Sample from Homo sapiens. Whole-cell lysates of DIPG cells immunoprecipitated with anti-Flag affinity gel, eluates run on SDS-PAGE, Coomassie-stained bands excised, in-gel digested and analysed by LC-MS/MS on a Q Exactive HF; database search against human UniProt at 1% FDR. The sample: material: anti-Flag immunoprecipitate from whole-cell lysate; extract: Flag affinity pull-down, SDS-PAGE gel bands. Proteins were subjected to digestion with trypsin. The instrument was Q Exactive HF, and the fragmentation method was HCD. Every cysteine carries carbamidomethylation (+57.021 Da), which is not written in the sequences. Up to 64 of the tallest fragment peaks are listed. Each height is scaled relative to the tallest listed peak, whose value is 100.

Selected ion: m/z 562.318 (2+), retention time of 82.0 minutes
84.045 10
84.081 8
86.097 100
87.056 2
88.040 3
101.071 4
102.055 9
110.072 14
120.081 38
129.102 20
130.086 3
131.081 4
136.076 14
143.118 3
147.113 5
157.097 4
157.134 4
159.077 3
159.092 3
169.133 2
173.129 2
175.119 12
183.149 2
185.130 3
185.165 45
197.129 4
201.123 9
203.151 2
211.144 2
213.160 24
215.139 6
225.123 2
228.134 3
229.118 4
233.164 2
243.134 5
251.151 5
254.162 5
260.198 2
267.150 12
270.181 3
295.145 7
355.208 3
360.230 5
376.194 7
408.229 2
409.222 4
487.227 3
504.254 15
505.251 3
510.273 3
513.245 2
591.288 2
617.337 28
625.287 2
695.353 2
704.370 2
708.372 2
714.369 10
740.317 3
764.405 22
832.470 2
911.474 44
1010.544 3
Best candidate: LVFFLQSNR
P(correct): 99%
Runners-up: -
PTMs: none
Elemental formula: C53H82N14O13
Cleavages seen: 7 of 8
From protein: Kelch-like protein 26 (KLHL26, Q53HC5)
Position in protein: 209-217
Organism: Homo sapiens
Observed mass: 1122.621 Da
Order taken from the database: S7-N8
Ion assignments: y1 = 175.119, y3 = 376.194, y4 = 504.254, y5 = 617.337, y6 = 764.405, y7 = 911.474, y8 = 1010.544, b2 = 213.160, b3 = 360.230, y4-NH3 = 487.227, a2 = 185.165, internal FF-CO = 267.150, internal FF = 295.145, internal FFL = 408.229, imm. Q-NH3 = 84.045, imm. L/I = 86.097, imm. N = 87.056, imm. Q = 101.071, imm. F = 120.081